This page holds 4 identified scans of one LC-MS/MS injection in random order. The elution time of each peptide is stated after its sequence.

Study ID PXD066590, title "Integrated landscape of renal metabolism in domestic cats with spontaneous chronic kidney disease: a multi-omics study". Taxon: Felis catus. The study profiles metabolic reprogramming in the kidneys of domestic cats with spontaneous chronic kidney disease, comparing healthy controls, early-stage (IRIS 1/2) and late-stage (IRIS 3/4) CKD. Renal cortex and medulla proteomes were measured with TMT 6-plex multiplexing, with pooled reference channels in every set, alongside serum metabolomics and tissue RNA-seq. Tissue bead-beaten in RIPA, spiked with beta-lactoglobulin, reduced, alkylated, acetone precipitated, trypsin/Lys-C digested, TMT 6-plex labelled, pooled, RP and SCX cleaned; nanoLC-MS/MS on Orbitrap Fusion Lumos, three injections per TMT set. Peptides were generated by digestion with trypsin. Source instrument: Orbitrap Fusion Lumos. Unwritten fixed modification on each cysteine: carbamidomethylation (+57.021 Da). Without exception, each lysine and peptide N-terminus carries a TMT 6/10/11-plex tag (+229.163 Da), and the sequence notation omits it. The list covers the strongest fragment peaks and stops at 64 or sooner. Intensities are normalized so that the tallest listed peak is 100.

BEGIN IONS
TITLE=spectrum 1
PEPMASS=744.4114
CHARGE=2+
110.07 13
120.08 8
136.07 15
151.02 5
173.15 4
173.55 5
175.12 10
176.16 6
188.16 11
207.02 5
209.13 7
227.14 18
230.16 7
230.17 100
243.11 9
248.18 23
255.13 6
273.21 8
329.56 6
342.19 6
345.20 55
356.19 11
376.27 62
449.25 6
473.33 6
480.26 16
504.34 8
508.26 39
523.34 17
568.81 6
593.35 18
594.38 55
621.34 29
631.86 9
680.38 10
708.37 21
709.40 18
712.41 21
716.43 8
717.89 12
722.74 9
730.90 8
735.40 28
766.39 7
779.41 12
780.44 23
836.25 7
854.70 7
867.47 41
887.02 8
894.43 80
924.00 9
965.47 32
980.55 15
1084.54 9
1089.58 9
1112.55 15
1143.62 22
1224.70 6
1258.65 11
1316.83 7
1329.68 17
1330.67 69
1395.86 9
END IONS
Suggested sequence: DYLSADAFK
ID confidence: 99%
Assigned peaks:
mz,ion
120.08,imm(F)
136.07,imm(Y)
230.17,cleaved tag
345.20,b1
376.27,y1
480.26,a2
508.26,b2
523.34,y2
593.35,a3
594.38,y3
621.34,b3
708.37,b4
709.40,y4
735.40,precursor-H2O^2
779.41,b5
780.44,y5
867.47,y6
894.43,b6
965.47,b7
980.55,y7
1084.54,a8
1112.55,b8
1143.62,y8
Recorded at 109.2 min

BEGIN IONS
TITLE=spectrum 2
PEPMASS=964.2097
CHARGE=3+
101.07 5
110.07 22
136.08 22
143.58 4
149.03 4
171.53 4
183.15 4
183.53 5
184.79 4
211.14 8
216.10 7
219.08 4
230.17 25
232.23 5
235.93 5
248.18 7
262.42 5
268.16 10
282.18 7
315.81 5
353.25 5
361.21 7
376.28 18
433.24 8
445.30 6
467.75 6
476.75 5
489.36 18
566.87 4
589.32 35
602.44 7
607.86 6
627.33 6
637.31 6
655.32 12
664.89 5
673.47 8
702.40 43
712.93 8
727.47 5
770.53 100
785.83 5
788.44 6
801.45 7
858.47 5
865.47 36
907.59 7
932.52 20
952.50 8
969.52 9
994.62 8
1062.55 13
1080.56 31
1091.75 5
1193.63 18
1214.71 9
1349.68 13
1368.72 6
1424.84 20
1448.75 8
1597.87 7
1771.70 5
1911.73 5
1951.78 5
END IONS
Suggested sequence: MLDLYSQISSVPIGYSHPALLK
ID confidence: 99%
Assigned peaks:
mz,ion
101.07,imm(Q)
110.07,imm(H)
136.08,imm(Y)
183.15,internal PI-CO
211.14,internal PI
216.10,internal SQ
230.17,cleaved tag
268.16,internal PIG
282.18,internal PAL
361.21,b1
376.28,y1
489.36,y2
589.32,b3
602.44,y3
607.86,y9^2
655.32,internal PIGYSH
673.47,y4
702.40,b4
712.93,y11^2
770.53,y5
865.47,b5
907.59,y6
952.50,b6
994.62,y7
1062.55,b7-H2O
1080.56,b7
1193.63,b8
1214.71,y9
1424.84,y11
1448.75,b11-H2O
Recorded at 149.1 min

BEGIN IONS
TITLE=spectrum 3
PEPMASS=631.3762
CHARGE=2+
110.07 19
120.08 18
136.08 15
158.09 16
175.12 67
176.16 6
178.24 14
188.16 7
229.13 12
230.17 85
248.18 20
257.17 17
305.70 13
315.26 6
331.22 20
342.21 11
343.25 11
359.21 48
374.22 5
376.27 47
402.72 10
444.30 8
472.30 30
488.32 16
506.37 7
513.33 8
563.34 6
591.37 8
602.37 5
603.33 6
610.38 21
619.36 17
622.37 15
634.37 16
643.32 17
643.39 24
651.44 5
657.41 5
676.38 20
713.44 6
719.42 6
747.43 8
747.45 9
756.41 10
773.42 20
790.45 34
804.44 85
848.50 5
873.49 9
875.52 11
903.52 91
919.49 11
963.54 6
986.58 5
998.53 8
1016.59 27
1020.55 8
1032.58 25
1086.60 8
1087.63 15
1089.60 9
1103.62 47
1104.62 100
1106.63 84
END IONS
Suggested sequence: ELFGAGVLAR
ID confidence: 99%
Assigned peaks:
mz,ion
120.08,imm(F)
158.09,y1-NH3
175.12,y1
229.13,y2-NH3
230.17,cleaved tag
331.22,a1
342.21,y3-NH3
359.21,b1
444.30,a2
472.30,b2
591.37,a3
619.36,b3
622.37,precursor-H2O^2
643.39,y7
676.38,b4
719.42,a5
747.43,b5
773.42,y8-NH3
790.45,y8
804.44,b6
1016.59,b8
1087.63,b9
Recorded at 112.8 min

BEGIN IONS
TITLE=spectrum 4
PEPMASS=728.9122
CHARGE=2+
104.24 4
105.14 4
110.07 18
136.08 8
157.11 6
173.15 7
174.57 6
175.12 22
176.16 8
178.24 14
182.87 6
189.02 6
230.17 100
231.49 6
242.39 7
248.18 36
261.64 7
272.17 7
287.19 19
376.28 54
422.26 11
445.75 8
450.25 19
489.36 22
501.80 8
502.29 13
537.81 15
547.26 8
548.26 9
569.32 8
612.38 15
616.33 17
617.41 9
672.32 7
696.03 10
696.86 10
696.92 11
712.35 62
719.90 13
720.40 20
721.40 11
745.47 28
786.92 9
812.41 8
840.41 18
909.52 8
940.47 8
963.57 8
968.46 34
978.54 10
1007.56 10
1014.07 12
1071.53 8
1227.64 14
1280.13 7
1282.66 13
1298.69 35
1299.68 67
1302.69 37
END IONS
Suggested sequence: GYFDQQLK
ID confidence: 99%
Assigned peaks:
mz,ion
136.08,imm(Y)
230.17,cleaved tag
287.19,b1
376.28,y1
422.26,a2
450.25,b2
489.36,y2
569.32,a3
617.41,y3
712.35,b4
720.40,precursor-NH3^2
745.47,y4
812.41,a5
840.41,b5
940.47,a6
968.46,b6
1007.56,y6
Recorded at 77.4 min